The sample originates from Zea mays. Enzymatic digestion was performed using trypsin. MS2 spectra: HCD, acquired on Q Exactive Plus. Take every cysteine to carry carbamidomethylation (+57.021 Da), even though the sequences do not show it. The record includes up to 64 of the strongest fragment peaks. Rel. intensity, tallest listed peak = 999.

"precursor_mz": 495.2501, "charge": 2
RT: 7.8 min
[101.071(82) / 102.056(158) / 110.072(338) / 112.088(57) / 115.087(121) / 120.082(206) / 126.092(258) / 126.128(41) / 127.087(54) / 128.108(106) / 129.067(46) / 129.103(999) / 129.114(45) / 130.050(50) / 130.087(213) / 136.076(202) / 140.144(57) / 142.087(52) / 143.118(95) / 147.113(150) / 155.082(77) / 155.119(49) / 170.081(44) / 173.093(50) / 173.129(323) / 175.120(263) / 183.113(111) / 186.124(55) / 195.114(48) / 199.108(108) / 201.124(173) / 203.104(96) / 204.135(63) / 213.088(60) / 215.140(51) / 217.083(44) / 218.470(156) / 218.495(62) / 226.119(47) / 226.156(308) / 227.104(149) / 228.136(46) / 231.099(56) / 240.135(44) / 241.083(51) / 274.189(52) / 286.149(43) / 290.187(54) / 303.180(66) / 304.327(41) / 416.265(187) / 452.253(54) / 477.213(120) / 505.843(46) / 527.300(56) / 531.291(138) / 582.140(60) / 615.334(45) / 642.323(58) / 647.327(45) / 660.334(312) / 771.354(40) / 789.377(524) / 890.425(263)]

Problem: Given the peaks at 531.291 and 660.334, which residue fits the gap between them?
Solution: The match is glutamate (E): gap 129.043, residue mass 129.043.

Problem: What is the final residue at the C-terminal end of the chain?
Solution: Arginine (R)

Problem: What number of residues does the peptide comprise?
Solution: Its length is 8 residues.

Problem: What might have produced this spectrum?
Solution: {"VTEEDLQR": 0.99}

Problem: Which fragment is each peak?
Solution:
mz,ion
101.071,Q immonium
102.056,E immonium
112.088,R-NH3 immonium
129.114,R immonium
173.129,a(2)
175.120,y(1)
183.113,b(2)-H2O
201.124,b(2)
286.149,y(2)-NH3
303.180,y(2)
416.265,y(3)
531.291,y(4)
642.323,y(5)-H2O
660.334,y(5)
789.377,y(6)
890.425,y(7)

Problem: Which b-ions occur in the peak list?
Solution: b2.